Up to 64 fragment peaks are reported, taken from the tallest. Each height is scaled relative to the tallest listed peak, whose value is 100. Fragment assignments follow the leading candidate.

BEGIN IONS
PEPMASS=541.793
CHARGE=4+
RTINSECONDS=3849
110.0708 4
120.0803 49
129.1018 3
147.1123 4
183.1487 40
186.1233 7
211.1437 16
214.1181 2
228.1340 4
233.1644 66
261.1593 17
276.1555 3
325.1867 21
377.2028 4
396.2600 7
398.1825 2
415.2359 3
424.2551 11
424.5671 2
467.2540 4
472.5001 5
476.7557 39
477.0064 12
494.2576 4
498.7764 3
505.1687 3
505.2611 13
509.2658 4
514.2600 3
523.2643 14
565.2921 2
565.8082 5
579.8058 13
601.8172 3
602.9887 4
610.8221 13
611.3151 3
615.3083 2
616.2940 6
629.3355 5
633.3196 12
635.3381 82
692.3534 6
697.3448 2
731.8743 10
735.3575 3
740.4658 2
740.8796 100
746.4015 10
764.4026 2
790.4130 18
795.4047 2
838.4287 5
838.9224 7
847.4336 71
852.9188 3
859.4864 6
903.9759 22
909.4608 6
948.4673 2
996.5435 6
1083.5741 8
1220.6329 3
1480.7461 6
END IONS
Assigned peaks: 110.0708 imm H, 120.0803 imm F, 129.1018 y1-H2O, 147.1123 y1, 183.1487 LP-CO internal, 186.1233 NV-CO internal, 211.1437 LP internal, 214.1181 NV internal, 228.1340 IN internal, 233.1644 a2, 261.1593 b2, 276.1555 y2, 325.1867 PIN internal, 377.2028 y3, 398.1825 PYH internal, 424.2551 PINV internal, 476.7557 y17++++, 477.0064 y17++++ M+1, 494.2576 y13+++, 498.7764 y9++, 505.2611 y5, 565.2921 y15+++, 601.8172 y11-H2O++, 602.9887 y16+++, 610.8221 y11++, 615.3083 y6-H2O, 616.2940 y6-NH3, 633.3196 y6, 635.3381 y17+++, 692.3534 y12++, 731.8743 y13-H2O++, 735.3575 PYHSHL internal, 740.8796 y13++, 746.4015 y7, 790.4130 y14++, 838.4287 y15-H2O++, 838.9224 y15-NH3++, 847.4336 y15++, 859.4864 y8, 903.9759 y16++, 996.5435 y9, 1083.5741 y10, 1220.6329 y11, 1480.7461 y13
Leading candidate: FLPINVPYHSHLLQGATEK [99%]
Mods: none
Molecular formula: C101H154N26O27
Share of listed intensity explained: 89%
Cleavages seen: 16 of 18
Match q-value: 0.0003
Neutral mass: 2163.143 Da
Order not shown by the fragments: F1-L2, G15-A16

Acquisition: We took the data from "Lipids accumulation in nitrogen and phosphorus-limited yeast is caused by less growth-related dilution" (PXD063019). Organisms in this study: Yarrowia lipolytica and Rhodotorula toruloides. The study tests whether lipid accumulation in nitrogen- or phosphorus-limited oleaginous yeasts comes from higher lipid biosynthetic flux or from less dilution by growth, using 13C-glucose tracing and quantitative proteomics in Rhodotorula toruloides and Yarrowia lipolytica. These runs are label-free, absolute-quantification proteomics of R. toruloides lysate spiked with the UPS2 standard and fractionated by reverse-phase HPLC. Sample conditions: strain: IFO0880; material: cells; method: label-free data-dependent acquisition, Orbitrap Fusion Lumos. The peptides come from proteins digested with trypsin. Fragmentation by HCD.